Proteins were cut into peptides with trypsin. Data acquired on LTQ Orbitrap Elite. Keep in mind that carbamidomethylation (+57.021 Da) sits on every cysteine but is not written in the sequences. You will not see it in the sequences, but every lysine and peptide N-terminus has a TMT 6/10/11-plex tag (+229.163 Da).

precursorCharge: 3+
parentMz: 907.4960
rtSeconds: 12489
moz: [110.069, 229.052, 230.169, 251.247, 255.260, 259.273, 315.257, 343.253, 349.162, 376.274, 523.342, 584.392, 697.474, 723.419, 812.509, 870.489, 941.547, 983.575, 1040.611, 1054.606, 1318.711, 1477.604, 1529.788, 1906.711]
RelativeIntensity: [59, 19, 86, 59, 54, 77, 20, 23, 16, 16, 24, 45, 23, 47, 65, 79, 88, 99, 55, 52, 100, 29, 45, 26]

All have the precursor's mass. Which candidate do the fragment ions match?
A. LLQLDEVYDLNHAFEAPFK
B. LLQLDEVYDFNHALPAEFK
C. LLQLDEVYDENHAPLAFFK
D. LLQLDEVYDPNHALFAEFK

D: LLQLDEVYDPNHALFAEFK. Looking at matched b and y ions, we get 9 for A, 10 for B, 9 for C and 14 for D.

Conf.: 99%
Peak labels: 376.274 is y1, 523.342 is y2, 723.419 is y4, 870.489 is y5, 983.575 is y6, 1054.606 is y7, 343.253 is b1, 584.392 is b3, 697.474 is b4, 812.509 is b5, 941.547 is b6, 1040.611 is b7, 1318.711 is b9, 1529.788 is b11, 315.257 is a1, 349.162 is internal-PNH, 110.069 is immonium H, 230.169 is intact tag